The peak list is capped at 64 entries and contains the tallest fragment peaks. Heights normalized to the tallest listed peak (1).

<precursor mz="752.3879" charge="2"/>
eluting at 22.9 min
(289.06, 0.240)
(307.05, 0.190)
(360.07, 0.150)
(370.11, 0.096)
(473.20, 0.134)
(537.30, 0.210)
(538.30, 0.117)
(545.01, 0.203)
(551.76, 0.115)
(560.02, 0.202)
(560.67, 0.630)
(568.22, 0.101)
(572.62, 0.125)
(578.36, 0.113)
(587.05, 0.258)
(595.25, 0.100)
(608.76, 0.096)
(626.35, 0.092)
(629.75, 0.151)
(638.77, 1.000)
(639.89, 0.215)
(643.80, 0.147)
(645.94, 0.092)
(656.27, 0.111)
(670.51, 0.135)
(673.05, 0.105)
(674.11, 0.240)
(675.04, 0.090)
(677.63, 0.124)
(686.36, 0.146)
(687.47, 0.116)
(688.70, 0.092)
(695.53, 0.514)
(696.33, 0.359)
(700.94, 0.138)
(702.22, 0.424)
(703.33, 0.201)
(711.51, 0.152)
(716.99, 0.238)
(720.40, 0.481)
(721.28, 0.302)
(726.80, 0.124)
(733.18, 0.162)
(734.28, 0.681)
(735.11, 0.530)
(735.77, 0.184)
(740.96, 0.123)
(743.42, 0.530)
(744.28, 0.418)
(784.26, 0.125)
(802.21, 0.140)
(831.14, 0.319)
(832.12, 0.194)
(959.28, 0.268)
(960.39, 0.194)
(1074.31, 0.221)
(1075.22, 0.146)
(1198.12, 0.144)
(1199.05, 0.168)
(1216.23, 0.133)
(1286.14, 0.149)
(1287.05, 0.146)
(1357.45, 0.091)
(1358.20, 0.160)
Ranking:
1. LNSDDKETQLAAAK (0.99)
Molecular formula: C62H106N18O25; Share of listed intensity explained: 38%; Cleavages seen: 11 of 13
Assigned peaks:
(289.06, 0.240) y3
(307.05, 0.190) unknown
(360.07, 0.150) y4
(370.11, 0.096) unknown
(473.20, 0.134) y5
(537.30, 0.210) unknown
(538.30, 0.117) unknown
(545.01, 0.203) b5
(551.76, 0.115) unknown
(560.02, 0.202) unknown
(560.67, 0.630) unknown
(568.22, 0.101) unknown
(572.62, 0.125) unknown
(578.36, 0.113) unknown
(587.05, 0.258) unknown
(595.25, 0.100) y11^2
(608.76, 0.096) unknown
(626.35, 0.092) unknown
(629.75, 0.151) unknown
(638.77, 1.000) y12^2
(639.89, 0.215) unknown
(643.80, 0.147) unknown
(645.94, 0.092) unknown
(656.27, 0.111) unknown
(670.51, 0.135) unknown
(673.05, 0.105) b6
(674.11, 0.240) unknown
(675.04, 0.090) unknown
(677.63, 0.124) unknown
(686.36, 0.146) unknown
(687.47, 0.116) unknown
(688.70, 0.092) unknown
(695.53, 0.514) y13^2
(696.33, 0.359) unknown
(700.94, 0.138) unknown
(702.22, 0.424) y7
(703.33, 0.201) y7 iso1
(711.51, 0.152) unknown
(716.99, 0.238) unknown
(720.40, 0.481) unknown
(721.28, 0.302) unknown
(726.80, 0.124) unknown
(733.18, 0.162) unknown
(734.28, 0.681) unknown
(735.11, 0.530) unknown
(735.77, 0.184) unknown
(740.96, 0.123) unknown
(743.42, 0.530) precursor-18^2
(744.28, 0.418) unknown
(784.26, 0.125) b7-18
(802.21, 0.140) b7
(831.14, 0.319) y8
(832.12, 0.194) y8 iso1
(959.28, 0.268) y9
(960.39, 0.194) y9 iso1
(1074.31, 0.221) y10
(1075.22, 0.146) y10 iso1
(1198.12, 0.144) unknown
(1199.05, 0.168) unknown
(1216.23, 0.133) unknown
(1286.14, 0.149) unknown
(1287.05, 0.146) unknown
(1357.45, 0.091) b13
(1358.20, 0.160) unknown

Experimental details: Protein cleavage by trypsin. Method used for fragmentation: CID. Low-resolution MS/MS; allow 0.5 m/z on fragment masses.